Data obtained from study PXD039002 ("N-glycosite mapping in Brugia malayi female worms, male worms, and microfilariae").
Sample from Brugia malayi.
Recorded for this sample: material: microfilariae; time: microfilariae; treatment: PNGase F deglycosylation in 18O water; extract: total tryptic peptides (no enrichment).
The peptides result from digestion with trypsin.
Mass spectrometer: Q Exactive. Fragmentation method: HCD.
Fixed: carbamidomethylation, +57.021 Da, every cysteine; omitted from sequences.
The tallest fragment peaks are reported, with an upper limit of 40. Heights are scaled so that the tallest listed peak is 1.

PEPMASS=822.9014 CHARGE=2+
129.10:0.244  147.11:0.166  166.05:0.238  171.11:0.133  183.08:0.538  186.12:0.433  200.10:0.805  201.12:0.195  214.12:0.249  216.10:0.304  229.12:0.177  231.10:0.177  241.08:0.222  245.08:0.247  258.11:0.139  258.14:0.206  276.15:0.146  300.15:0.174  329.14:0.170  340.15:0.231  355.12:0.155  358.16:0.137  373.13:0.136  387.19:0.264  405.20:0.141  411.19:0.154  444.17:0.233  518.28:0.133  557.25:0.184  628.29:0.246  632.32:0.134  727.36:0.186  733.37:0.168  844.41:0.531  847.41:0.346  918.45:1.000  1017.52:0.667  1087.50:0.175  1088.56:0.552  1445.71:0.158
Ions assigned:
| m/z | ion |
|---|---|
| 147.11 | y1 |
| 276.15 | y2 |
| 405.20 | y3 |
| 518.28 | y4 |
| 632.32 | y5 |
| 733.37 | y6 |
| 847.41 | y7 |
| 918.45 | y8 |
| 1017.52 | y9 |
| 1088.56 | y10 |
| 1445.71 | y13 |
| 200.10 | b2 |
| 329.14 | b3 |
| 444.17 | b4 |
| 557.25 | b5 |
| 628.29 | b6 |
| 727.36 | b7 |
| 129.10 | y1-H2O |
| 258.14 | y2-H2O |
| 387.19 | y3-H2O |
| 183.08 | b2-NH3 |
| 171.11 | int(AV) |
| 201.12 | int(DL-CO) |
| 216.10 | int(NT) |
| 229.12 | int(DL) |
| 245.08 | int(ED) |
| 258.11 | int(QE) |
| 300.15 | int(DLA) |
| 340.15 | int(EDL-H2O) |
| 355.12 | int(QED-H2O) |
| 358.16 | int(EDL) |
| 373.13 | int(QED) |
Candidate: AQEDLAVANTNLEEK (high, 90%)
Mods: none
Monoisotopic mass: 1643.8002 Da
Mass error: -7.3 ppm
Explained intensity: 80%
Backbone bonds with an ion: 13 of 14
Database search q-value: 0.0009
Precursor neutral mass: 1643.788 Da
Residues the ladder does not order: A1-Q2